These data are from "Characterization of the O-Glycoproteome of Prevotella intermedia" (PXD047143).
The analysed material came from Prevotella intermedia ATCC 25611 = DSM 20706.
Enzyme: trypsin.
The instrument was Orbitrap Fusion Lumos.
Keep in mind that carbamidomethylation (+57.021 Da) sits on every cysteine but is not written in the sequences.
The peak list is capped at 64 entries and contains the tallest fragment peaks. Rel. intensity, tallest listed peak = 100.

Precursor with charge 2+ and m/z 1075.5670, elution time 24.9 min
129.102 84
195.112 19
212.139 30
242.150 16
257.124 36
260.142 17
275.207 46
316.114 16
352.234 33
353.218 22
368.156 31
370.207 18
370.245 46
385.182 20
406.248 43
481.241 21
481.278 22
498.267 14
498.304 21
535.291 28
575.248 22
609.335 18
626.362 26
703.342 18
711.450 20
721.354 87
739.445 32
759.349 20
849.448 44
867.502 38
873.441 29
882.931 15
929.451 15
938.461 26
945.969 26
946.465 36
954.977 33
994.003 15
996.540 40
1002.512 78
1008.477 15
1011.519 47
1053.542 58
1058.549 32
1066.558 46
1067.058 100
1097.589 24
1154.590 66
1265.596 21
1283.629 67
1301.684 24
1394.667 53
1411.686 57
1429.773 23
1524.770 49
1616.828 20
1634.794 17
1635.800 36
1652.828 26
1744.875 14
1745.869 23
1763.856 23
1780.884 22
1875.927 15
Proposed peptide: LVIIGNEFDMAHALKTSYK - 0.60; alternatively something else - 0.40
Assigned peaks:
mz,ion
626.362,y5
739.445,b7
1411.686,b13
1524.770,b14
1002.512,b18++
129.102,y1-H2O
609.335,y5-NH3
1394.667,b13-NH3
994.003,b18-NH3++
1066.558,prec-H2O++
1067.058,prec-NH3++